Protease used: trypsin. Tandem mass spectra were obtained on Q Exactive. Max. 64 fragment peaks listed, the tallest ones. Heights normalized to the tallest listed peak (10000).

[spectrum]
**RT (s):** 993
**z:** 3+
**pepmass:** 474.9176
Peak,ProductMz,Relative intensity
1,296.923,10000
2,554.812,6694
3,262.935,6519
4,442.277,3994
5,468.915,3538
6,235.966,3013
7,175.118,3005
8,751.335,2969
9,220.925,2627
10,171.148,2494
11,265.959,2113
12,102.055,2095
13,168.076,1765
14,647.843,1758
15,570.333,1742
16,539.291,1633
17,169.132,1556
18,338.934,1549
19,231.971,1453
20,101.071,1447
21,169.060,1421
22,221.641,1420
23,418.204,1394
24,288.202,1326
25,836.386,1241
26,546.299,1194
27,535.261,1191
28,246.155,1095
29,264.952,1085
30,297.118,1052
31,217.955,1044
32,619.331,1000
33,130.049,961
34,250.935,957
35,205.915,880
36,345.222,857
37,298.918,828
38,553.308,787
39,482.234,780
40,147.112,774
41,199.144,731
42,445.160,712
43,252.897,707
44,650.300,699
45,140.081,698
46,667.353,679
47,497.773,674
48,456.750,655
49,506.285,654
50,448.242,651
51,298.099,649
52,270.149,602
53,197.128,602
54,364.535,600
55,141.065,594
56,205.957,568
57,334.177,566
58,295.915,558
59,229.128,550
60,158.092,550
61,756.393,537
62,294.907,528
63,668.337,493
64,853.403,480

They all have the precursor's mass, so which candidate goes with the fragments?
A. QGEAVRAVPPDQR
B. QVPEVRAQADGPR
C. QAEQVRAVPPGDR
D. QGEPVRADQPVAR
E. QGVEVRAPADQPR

D: QGEPVRADQPVAR. b and y ion matches: 5 for A, 3 for B, 2 for C, 15 for D and 3 for E.

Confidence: 99%
Identified fragments:
554.812 y10^2
442.277 y4
468.915 p-H2O^3
175.118 y1
102.055 immonium E
168.076 b2-H2O
647.843 y12^2
570.333 y5
539.291 int PVRAD
169.132 int PV-CO
101.071 a1
169.060 b2-NH3
221.641 y4^2
418.204 b8-H2O^2
836.386 b8-NH3
546.299 y10-NH3^2
246.155 y2
297.118 b3-H2O
619.331 y11^2
345.222 y3
553.308 y5-NH3
482.234 b9-H2O^2
667.353 b6
497.773 y9-NH3^2
456.750 y8^2
506.285 y9^2
448.242 y8-NH3^2
298.099 b3-NH3
197.128 int PV
334.177 b6^2
229.128 y2-NH3
158.092 a2
756.393 y7
668.337 y6-NH3
853.403 b8